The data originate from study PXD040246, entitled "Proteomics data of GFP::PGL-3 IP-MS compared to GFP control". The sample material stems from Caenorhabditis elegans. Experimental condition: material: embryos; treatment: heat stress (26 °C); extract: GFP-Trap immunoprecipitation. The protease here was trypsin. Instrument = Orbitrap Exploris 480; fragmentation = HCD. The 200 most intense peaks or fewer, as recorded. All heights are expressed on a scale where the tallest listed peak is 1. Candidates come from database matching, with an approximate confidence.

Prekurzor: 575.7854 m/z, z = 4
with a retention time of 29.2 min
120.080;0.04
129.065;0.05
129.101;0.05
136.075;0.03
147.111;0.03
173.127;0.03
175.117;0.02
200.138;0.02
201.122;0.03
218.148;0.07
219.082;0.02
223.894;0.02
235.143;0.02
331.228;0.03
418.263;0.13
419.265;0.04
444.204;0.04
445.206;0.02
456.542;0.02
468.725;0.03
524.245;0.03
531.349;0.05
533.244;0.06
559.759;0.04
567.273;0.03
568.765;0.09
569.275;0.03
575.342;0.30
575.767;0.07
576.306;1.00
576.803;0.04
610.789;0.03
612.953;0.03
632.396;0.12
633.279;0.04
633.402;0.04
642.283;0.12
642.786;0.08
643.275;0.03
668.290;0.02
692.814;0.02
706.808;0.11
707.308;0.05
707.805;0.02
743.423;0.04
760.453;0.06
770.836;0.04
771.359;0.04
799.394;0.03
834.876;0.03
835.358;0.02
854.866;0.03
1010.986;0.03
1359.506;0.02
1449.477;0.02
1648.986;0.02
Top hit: EDDRVAIHEAM(+15.99)EQQTISIAK (99%)
Mods: oxidation on M11
Calculated monoisotopic mass: 2299.1114 Da
Precursor mass error: +0.5 ppm
Intensity explained: 42%
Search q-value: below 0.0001
From protein: DNA replication licensing factor mcm-5 (mcm-5, Q21902)
Location: 451-470
Measured neutral mass: 2299.112 Da
Order not fixed by the main ion series: E1-I7
Explained peaks:
y1-18	129.101
y1	147.111
y2-18	200.138
y2-17	201.122
y2	218.148
y3	331.228
y4	418.263
y4 iso1	419.265
b8^2	468.725
b9-18^2	524.245
y5	531.349
b9^2	533.244
b10-18^2	559.759
b10^2	568.765
y6	632.396
b11-18^2	633.279
y6 iso1	633.402
b11^2	642.283
b11^2 iso1	642.786
b6-18	668.290
b12^2	706.808
b12^2 iso1	707.308
b12^2 iso2	707.805
y7-17	743.423
y7	760.453
b13^2	770.836
b7	799.394
b14^2	834.876